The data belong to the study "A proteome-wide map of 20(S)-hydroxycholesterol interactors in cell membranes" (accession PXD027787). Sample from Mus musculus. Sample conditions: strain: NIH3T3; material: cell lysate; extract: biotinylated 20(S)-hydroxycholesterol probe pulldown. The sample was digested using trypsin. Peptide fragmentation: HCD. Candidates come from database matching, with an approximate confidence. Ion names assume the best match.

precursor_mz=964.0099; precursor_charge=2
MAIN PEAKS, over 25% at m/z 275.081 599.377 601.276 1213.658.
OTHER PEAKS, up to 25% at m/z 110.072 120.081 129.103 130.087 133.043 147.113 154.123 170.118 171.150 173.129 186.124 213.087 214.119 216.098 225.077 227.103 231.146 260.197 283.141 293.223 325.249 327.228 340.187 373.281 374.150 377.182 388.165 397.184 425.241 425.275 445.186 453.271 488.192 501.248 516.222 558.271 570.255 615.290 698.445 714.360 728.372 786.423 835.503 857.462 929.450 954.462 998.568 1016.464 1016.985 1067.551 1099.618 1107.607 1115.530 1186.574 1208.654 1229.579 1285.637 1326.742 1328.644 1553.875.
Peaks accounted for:
- 599.377: y5
- 601.276: b5
- 1213.658: y10
- 275.081: internal C(cam)N
- 1326.742: y11
- 147.113: y1
- 835.503: y7
- 133.043: immonium C(cam)
- 488.192: b4
- 340.187: internal PEL
- 214.119: b2
- 388.165: internal IC(cam)N
- 698.445: y6
- 374.150: b3
- 857.462: y14^2
- 998.568: y8
- 615.290: b10^2
- 1099.618: y9
- 260.197: y2
- 129.103: y1-H2O
- 130.087: y1-NH3
- 1328.644: b11
- 453.271: internal PELI
- 1229.579: b10
- 516.222: internal NTYH
- 216.098: internal NT
- 373.281: y3
- 110.072: immonium H
- 227.103: internal PE
- 929.450: b8
- 186.124: a2
- 501.248: internal IC(cam)NL
- 714.360: b6
- 1553.875: y13
Peptide: (carb)-GIC(cam)NLLNTYHVPELIK (prob. 90%)
Modified residues: carbamylation on the N-terminus and carbamidomethylation on C3 | Formula: C86H139N23O25S | Calculated mass: 1926.0033 Da | Bonds covered: 13 of 15 | Organism: Mus musculus | Order not fixed by the main ion series: G1-I2, P12-E13